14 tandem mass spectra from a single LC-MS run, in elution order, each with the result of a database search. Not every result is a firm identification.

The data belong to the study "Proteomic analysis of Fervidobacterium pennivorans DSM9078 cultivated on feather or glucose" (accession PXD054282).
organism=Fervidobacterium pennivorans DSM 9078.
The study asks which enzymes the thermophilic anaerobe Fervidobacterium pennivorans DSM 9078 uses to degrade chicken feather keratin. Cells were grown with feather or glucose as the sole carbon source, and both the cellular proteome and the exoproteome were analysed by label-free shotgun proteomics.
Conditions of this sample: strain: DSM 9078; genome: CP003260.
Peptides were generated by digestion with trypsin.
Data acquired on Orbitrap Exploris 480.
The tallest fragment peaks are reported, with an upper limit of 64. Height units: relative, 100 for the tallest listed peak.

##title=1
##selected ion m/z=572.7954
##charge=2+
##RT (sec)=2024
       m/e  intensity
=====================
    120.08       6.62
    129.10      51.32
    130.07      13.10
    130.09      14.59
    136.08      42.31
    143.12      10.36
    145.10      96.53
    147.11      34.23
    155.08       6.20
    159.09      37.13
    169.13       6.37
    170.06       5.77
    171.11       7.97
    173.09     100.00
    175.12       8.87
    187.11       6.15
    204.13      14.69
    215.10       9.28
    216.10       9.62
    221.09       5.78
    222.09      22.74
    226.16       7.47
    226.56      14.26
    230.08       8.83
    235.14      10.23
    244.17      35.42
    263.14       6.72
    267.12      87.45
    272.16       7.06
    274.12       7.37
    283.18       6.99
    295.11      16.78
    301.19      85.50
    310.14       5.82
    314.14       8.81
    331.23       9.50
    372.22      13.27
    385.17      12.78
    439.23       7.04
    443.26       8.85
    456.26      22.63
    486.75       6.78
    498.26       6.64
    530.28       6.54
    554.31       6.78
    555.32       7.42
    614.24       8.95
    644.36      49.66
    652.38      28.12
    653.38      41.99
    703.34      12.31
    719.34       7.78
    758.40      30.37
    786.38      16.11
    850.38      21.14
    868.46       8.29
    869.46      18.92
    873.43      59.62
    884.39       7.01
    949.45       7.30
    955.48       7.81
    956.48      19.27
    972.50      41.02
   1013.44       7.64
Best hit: TAVDNPTDAIK [0.99]
Elemental formula: C48H81N13O19
Precursor mass error: -0.8 ppm
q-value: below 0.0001
Taxon: Fervidobacterium pennivorans
Assigned peaks: y1 = 147.11 | y3 = 331.23 | y6 = 644.36 | y7 = 758.40 | y8 = 873.43 | y9 = 972.50 | y9^2 = 486.75 | b2 = 173.09 | b3 = 272.16 | y1-18 = 129.10 | y1-17 = 130.09 | y5-17 = 530.28 | y9-17 = 955.48 | b2-18 = 155.08 | a2 = 145.10 | a3 = 244.17 | internal PTD = 314.14 | internal PTDA = 385.17 | internal PTDAI = 498.26

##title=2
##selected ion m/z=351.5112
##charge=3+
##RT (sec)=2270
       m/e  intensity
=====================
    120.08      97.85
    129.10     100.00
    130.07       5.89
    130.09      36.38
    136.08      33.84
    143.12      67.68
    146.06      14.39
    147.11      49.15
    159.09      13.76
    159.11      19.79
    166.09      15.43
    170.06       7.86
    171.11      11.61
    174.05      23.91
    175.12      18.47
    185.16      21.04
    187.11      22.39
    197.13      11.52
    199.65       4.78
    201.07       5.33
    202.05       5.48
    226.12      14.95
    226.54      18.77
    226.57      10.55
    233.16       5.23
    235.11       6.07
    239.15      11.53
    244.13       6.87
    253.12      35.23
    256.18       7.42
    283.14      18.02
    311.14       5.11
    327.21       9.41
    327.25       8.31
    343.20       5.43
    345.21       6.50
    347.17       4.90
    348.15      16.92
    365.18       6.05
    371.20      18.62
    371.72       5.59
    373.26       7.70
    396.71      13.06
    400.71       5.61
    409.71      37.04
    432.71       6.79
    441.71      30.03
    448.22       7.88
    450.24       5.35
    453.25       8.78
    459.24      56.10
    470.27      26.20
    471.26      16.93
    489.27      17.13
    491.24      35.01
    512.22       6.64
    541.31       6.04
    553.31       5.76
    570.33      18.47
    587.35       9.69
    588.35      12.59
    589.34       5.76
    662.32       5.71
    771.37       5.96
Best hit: AVRVDM(ox)W(diox)K [0.90]
Elemental formula: C45H73N13O14S
Precursor mass error: -0.3 ppm
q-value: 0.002
Taxon: Fervidobacterium pennivorans
Assigned peaks: y1 = 147.11 | y2 = 365.18 | y3 = 512.22 | y6^2 = 441.71 | y7^2 = 491.24 | b2 = 171.11 | b3 = 327.21 | b5 = 541.31 | y1-18 = 129.10 | y1-17 = 130.09 | y2-18 = 347.17 | y2-17 = 348.15 | y3-64 = 448.22 | y6-64^2 = 409.71 | y6-18^2 = 432.71 | y7-64^2 = 459.24 | a2 = 143.12 | internal RVD = 371.20 | internal VRVD = 470.27 | W immonium = 159.09

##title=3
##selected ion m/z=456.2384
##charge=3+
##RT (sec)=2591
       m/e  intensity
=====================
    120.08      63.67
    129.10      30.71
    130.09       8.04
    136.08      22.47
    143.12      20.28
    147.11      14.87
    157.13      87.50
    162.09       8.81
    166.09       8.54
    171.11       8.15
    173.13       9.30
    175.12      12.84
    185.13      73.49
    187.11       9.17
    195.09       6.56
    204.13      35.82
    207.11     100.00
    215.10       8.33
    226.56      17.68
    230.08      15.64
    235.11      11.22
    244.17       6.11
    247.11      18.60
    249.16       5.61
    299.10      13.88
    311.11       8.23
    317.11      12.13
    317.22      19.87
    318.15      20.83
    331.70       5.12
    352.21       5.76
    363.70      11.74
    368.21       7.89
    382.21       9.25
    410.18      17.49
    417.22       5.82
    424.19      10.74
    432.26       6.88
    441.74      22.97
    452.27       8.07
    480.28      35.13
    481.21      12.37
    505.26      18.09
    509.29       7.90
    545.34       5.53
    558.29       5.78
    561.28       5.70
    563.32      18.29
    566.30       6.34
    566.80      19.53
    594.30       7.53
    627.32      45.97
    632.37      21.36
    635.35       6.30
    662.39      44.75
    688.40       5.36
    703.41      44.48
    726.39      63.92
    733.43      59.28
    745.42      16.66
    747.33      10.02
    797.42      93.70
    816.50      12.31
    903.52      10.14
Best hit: SFDNSLASLKER [0.99]
Elemental formula: C58H95N17O21
Precursor mass error: +3.3 ppm
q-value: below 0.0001
Taxon: Fervidobacterium pennivorans
Assigned peaks: y1 = 175.12 | y3 = 432.26 | y4 = 545.34 | y5 = 632.37 | y6 = 703.41 | y6^2 = 352.21 | y7 = 816.50 | y8 = 903.52 | y8^2 = 452.27 | y9^2 = 509.29 | y10^2 = 566.80 | b2 = 235.11 | y10-17^2 = 558.29 | a2 = 207.11 | internal DNS-18 = 299.10 | internal DNS = 317.11 | F immonium = 120.08

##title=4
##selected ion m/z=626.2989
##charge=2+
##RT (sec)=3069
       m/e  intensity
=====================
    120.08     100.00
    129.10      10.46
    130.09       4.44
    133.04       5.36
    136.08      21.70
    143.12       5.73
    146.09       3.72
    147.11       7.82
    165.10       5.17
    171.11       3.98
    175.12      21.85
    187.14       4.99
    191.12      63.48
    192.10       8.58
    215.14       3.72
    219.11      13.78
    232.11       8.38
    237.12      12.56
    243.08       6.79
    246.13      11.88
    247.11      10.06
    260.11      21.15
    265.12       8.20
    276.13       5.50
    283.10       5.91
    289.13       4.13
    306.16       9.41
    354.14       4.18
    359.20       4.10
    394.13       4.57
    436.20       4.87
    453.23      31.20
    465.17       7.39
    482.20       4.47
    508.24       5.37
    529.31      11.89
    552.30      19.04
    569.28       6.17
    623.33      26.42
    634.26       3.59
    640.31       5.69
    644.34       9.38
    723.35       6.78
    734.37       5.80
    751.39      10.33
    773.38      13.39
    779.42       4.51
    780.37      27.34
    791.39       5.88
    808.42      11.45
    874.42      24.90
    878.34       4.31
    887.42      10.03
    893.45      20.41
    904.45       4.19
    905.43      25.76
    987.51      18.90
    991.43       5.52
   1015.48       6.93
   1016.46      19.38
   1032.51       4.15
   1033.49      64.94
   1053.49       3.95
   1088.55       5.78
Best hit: AFQN(-nh3)GQAVFMR [0.70]
Assigned peaks: y1 = 175.12 | y2 = 306.16 | y3 = 453.23 | y4 = 552.30 | y5 = 623.33 | y6 = 751.39 | y7 = 808.42 | y8 = 905.43 | y9 = 1033.49 | b2 = 219.11 | y2-17 = 289.13 | y3-17 = 436.20 | y6-17 = 734.37 | y7-17 = 791.39 | y9-17 = 1016.46 | a2 = 191.12 | internal AV-28 = 143.12 | internal AV = 171.11 | internal FQ = 276.13 | internal QN(-nh3)G = 283.10 | internal N(-nh3)GQA = 354.14 | F immonium = 120.08

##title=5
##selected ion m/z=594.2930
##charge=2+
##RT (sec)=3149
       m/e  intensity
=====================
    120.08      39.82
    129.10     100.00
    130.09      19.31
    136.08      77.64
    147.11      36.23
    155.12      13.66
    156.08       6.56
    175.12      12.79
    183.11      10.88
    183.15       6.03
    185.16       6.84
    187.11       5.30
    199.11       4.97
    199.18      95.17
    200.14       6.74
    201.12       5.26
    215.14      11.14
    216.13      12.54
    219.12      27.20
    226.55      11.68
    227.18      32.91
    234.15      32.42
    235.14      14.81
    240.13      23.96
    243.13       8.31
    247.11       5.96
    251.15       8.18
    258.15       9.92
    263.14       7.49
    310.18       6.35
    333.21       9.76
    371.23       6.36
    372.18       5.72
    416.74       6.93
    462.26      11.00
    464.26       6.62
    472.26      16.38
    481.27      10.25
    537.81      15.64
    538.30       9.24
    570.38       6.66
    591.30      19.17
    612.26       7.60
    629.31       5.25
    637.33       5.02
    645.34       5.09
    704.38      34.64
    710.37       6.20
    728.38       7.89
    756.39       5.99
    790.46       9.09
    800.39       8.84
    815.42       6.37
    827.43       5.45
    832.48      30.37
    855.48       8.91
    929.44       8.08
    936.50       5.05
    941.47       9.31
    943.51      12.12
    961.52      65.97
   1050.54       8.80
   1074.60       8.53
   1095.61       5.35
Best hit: M(ox)VNAFAEVYK [0.70]
Assigned peaks: y1 = 147.11 | y2 = 310.18 | y6 = 756.39 | y7 = 827.43 | y8 = 941.47 | b2 = 247.11 | y1-18 = 129.10 | y1-17 = 130.09 | b2-64 = 183.11 | a2 = 219.12 | F immonium = 120.08 | Y immonium = 136.08

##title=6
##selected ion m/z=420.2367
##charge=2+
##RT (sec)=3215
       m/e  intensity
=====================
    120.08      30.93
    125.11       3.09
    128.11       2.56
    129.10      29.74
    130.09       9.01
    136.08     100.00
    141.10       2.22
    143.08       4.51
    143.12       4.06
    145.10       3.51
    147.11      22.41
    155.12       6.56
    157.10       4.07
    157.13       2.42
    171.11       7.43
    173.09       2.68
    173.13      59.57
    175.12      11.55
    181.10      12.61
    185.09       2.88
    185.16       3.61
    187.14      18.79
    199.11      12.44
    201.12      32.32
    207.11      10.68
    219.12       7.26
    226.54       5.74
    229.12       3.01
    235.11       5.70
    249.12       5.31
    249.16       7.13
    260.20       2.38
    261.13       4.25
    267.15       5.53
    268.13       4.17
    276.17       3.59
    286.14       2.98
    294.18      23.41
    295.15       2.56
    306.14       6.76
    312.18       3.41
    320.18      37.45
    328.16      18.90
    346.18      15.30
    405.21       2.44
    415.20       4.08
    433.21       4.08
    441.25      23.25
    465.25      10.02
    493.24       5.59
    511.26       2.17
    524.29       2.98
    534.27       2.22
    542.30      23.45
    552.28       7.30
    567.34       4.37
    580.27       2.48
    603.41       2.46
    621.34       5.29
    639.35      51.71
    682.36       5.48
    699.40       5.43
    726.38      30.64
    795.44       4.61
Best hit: ISPTFFK [0.99]
Elemental formula: C42H62N8O10
Precursor mass error: -0.1 ppm
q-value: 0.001
Taxon: Fervidobacterium pennivorans
Assigned peaks: y1 = 147.11 | y2 = 294.18 | y3 = 441.25 | y4 = 542.30 | y5 = 639.35 | y5^2 = 320.18 | y6 = 726.38 | b2 = 201.12 | y1-18 = 129.10 | y1-17 = 130.09 | y2-18 = 276.17 | y4-18 = 524.29 | y5-18 = 621.34 | a2 = 173.13 | internal SP-28 = 157.10 | internal PT-28 = 171.11 | internal PT-18 = 181.10 | internal SP = 185.09 | internal PT = 199.11 | internal TF = 249.12 | internal FF-28 = 267.15 | internal SPT-18 = 268.13 | internal SPT = 286.14 | internal FF = 295.15 | internal PTF-18 = 328.16 | internal PTF = 346.18 | internal SPTF = 433.21 | internal PTFF = 493.24 | F immonium = 120.08

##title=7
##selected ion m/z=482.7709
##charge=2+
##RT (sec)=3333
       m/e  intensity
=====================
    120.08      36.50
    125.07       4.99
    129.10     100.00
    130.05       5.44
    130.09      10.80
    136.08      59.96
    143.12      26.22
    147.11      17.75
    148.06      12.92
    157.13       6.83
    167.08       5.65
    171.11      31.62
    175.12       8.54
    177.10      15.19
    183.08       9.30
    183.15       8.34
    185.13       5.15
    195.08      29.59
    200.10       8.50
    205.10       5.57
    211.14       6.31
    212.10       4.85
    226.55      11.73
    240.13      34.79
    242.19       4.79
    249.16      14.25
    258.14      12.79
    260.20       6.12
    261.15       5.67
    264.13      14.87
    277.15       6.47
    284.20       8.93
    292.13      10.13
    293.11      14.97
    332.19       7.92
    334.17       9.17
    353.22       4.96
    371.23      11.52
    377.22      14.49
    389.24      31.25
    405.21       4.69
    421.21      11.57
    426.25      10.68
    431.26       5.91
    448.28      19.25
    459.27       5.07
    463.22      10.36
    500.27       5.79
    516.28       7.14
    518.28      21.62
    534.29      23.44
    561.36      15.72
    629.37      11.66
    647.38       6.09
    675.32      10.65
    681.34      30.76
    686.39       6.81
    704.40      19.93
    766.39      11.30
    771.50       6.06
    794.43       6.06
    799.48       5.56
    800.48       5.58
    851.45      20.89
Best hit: LGLYEKLE [0.99]
Elemental formula: C45H73N9O14
Precursor mass error: -0.5 ppm
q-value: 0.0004
Taxon: Fervidobacterium pennivorans
Assigned peaks: y1 = 148.06 | y3 = 389.24 | y4 = 518.28 | y5 = 681.34 | y6 = 794.43 | y7 = 851.45 | b2 = 171.11 | b3 = 284.20 | b6 = 704.40 | y1-18 = 130.05 | y3-18 = 371.23 | y4-18 = 500.27 | b6-18 = 686.39 | b7-18 = 799.48 | a2 = 143.12 | internal YEK = 421.21 | internal GLYE = 463.22 | internal LYEK = 534.29 | Y immonium = 136.08 | b7-18 isotope = 800.48

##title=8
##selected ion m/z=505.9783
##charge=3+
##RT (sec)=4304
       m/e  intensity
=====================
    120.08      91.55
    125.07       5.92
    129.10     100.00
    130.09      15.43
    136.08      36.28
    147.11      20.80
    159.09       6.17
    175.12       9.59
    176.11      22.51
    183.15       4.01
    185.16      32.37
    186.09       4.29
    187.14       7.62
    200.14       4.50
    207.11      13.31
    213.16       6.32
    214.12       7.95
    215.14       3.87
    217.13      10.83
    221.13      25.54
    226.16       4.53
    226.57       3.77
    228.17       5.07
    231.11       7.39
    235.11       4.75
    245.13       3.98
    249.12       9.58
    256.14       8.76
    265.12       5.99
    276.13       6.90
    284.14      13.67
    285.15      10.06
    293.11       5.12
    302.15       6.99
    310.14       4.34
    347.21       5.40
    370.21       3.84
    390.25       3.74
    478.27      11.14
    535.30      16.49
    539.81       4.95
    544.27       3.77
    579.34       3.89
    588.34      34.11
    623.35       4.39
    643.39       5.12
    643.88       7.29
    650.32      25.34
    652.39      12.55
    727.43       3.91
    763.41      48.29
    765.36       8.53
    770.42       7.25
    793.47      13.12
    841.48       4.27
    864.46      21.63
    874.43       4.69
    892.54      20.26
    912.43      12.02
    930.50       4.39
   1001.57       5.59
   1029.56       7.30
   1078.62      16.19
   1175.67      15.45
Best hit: LVKPWVFRPFVK [0.99]
Elemental formula: C78H118N18O13
Precursor mass error: +0.3 ppm
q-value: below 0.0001
Taxon: Fervidobacterium pennivorans
Assigned peaks: y1 = 147.11 | y6 = 793.47 | y7 = 892.54 | y8 = 1078.62 | y8^2 = 539.81 | y9 = 1175.67 | y9^2 = 588.34 | y10^2 = 652.39 | b2 = 213.16 | y1-18 = 129.10 | y1-17 = 130.09 | y2-18 = 228.17 | y10-17^2 = 643.88 | a2 = 185.16 | F immonium = 120.08 | W immonium = 159.09

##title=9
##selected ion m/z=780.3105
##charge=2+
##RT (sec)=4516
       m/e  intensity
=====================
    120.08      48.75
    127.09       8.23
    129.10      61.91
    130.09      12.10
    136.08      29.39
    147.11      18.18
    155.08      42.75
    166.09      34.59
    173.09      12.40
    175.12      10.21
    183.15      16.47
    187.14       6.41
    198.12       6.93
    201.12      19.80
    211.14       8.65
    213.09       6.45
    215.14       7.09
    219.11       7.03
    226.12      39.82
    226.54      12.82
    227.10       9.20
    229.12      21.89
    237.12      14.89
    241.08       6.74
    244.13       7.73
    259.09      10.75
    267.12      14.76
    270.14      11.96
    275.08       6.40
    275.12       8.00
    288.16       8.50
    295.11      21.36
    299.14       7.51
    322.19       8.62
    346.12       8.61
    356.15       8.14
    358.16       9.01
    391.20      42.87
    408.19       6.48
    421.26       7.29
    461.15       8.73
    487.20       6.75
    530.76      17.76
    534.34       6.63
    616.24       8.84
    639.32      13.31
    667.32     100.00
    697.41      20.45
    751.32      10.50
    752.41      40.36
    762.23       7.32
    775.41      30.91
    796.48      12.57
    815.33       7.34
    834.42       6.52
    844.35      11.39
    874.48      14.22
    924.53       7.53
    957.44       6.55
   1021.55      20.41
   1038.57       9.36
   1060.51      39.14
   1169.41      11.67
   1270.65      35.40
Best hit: YMIC(cam)NADEGDPGAF [0.80]
Assigned peaks: y1 = 166.09 | y2 = 237.12 | y4 = 391.20 | b2 = 295.11 | b3 = 408.19 | b10 = 1169.41 | y2-18 = 219.11 | a2 = 267.12 | internal PGA = 226.12 | internal C(cam)NA = 346.12 | internal C(cam)NAD = 461.15 | F immonium = 120.08 | Y immonium = 136.08

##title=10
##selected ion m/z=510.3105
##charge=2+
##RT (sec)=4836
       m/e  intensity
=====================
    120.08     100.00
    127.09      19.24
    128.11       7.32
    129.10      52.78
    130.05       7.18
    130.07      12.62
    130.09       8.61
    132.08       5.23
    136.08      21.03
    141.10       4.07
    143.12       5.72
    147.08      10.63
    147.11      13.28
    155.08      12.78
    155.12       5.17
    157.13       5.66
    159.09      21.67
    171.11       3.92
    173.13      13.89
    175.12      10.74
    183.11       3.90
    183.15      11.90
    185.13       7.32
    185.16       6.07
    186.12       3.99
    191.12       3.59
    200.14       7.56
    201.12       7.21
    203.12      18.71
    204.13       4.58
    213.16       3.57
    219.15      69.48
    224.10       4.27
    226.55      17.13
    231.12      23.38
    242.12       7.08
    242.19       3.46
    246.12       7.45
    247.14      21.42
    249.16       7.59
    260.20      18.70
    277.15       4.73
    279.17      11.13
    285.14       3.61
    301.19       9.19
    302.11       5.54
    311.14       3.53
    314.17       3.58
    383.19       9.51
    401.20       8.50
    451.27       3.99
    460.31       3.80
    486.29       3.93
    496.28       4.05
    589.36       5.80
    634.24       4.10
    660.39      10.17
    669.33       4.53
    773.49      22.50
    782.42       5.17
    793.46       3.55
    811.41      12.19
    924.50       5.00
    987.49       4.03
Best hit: FVLAESIKL [0.85]
Elemental formula: C49H82N10O13
Precursor mass error: +0.2 ppm
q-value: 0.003
Taxon: Fervidobacterium pennivorans
Assigned peaks: y2 = 260.20 | y4 = 460.31 | y5 = 589.36 | y6 = 660.39 | y7 = 773.49 | b2 = 247.14 | y2-18 = 242.19 | a2 = 219.15 | internal LAE = 314.17 | internal LAES = 401.20 | F immonium = 120.08

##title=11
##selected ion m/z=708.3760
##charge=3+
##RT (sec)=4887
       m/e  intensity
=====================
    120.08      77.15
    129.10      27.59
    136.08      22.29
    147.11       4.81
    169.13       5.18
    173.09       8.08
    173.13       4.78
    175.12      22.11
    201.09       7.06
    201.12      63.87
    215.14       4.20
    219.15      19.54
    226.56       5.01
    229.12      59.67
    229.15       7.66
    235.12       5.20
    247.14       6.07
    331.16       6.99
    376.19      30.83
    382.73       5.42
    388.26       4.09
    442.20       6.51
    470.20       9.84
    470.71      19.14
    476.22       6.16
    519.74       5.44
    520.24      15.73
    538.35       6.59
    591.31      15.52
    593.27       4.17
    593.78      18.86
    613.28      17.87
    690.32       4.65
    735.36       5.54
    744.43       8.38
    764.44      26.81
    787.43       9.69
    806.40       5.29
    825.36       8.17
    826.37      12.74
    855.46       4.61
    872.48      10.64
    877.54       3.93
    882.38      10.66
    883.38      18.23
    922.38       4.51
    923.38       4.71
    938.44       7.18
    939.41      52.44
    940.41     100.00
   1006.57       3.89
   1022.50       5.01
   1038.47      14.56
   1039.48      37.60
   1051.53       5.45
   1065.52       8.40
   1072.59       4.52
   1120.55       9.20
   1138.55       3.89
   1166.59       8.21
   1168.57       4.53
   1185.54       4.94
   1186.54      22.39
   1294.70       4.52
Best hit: AEEGGHPIFLSIQDIQLGAK [0.90]
Elemental formula: C95H151N25O30
Precursor mass error: +0.1 ppm
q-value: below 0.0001
Taxon: Fervidobacterium pennivorans
Assigned peaks: y1 = 147.11 | y4 = 388.26 | y7 = 744.43 | y8 = 872.48 | y10 = 1072.59 | b2 = 201.09 | b9 = 938.44 | b10 = 1051.53 | b11 = 1138.55 | y1-18 = 129.10 | y2-17 = 201.12 | y8-17 = 855.46 | b11-18 = 1120.55 | a2 = 173.09 | F immonium = 120.08

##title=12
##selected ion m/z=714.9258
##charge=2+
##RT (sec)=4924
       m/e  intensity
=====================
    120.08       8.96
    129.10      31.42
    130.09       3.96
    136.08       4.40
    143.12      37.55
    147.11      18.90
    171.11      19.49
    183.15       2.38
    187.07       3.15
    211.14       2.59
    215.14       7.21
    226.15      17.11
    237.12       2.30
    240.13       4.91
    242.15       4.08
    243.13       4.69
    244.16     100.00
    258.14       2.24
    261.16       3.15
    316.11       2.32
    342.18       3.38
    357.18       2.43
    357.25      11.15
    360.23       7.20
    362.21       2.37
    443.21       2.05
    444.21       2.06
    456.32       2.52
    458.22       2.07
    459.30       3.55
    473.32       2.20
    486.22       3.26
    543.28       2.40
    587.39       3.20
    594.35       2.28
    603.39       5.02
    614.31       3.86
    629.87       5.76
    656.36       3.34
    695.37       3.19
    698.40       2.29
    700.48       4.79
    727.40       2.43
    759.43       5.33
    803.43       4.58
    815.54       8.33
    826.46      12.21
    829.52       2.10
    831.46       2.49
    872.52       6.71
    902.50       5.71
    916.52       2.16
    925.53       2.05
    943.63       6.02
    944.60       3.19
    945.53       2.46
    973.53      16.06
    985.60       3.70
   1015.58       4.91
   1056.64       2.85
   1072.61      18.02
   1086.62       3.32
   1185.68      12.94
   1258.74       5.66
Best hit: GIADEKVLFVLPK [0.99]
Elemental formula: C68H113N15O18
Precursor mass error: -1.2 ppm
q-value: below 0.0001
Taxon: Fervidobacterium pennivorans
Assigned peaks: y1 = 147.11 | y2 = 244.16 | y3 = 357.25 | y4 = 456.32 | y5 = 603.39 | y7 = 815.54 | y8 = 943.63 | y10^2 = 594.35 | y11 = 1258.74 | y11^2 = 629.87 | b2 = 171.11 | b3 = 242.15 | b4 = 357.18 | b5 = 486.22 | b6 = 614.31 | b8 = 826.46 | b9 = 973.53 | b10 = 1072.61 | b11 = 1185.68 | y1-18 = 129.10 | y1-17 = 130.09 | y2-18 = 226.15 | b7-18 = 695.37 | a2 = 143.12 | a5 = 458.22 | a9 = 945.53 | internal LP-28 = 183.15 | internal AD = 187.07 | internal LP = 211.14 | internal EK-18 = 240.13 | internal EK = 258.14 | internal LF = 261.16 | internal ADE = 316.11 | internal VLF = 360.23 | internal ADEK = 444.21 | internal VLFV = 459.30 | F immonium = 120.08

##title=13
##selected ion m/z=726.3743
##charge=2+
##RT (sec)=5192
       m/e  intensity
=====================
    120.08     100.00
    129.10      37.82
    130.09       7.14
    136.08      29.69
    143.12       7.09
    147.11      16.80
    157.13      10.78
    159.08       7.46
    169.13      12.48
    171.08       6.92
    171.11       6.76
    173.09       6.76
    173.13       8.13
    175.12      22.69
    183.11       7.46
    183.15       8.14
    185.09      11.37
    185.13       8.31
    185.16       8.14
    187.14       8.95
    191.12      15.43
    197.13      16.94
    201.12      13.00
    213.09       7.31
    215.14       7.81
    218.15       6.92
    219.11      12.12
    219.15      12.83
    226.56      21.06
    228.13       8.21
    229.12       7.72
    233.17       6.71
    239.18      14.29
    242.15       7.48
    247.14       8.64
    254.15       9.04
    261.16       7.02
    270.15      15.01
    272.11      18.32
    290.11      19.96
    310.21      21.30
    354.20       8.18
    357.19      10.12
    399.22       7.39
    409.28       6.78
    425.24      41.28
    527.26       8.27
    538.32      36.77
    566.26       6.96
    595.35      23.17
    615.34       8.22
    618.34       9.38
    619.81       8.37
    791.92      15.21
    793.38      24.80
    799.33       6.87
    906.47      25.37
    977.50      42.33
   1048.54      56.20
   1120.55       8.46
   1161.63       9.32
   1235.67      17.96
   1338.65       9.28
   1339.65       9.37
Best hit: MGTIAAINLFEDR selected as M+1 [0.99]
Elemental formula: C63H103N17O20S
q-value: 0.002
Taxon: Fervidobacterium pennivorans
Assigned peaks: y1 = 175.12 | y4 = 566.26 | y6 = 793.38 | y7 = 906.47 | y8 = 977.50 | y9 = 1048.54 | y10 = 1161.63 | b3 = 290.11 | b3-18 = 272.11 | b6-18 = 527.26 | F immonium = 120.08

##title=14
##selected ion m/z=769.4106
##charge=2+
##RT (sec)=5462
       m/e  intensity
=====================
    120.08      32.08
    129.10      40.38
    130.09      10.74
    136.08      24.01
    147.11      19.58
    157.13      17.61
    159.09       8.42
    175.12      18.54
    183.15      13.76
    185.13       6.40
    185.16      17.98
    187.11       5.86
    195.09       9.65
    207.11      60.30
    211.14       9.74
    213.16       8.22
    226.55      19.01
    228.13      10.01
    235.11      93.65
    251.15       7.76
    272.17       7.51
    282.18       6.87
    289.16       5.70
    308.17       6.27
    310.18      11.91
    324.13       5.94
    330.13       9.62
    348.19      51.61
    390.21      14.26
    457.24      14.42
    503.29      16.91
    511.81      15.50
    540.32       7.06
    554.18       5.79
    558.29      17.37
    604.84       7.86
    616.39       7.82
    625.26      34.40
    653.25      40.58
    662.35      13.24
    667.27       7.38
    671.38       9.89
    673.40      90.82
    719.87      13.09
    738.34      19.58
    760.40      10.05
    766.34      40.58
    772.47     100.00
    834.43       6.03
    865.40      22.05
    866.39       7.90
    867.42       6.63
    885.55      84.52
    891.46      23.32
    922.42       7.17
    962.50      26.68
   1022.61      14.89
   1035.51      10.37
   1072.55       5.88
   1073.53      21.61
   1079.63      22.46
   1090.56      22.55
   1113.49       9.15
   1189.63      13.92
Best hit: SFLVQAGYLTFYK selected as M+1 [0.99]
Elemental formula: C76H109N15O19
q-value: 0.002
Taxon: Fervidobacterium pennivorans
Assigned peaks: y1 = 147.11 | y2 = 310.18 | y3 = 457.24 | y4 = 558.29 | y5 = 671.38 | y6 = 834.43 | y7 = 891.46 | y8 = 962.50 | y9 = 1090.56 | y10 = 1189.63 | b2 = 235.11 | b3 = 348.19 | y1-18 = 129.10 | y1-17 = 130.09 | y9-18 = 1072.55 | y9-17 = 1073.53 | a2 = 207.11 | precursor-17^2 = 760.40 | F immonium = 120.08 | Y immonium = 136.08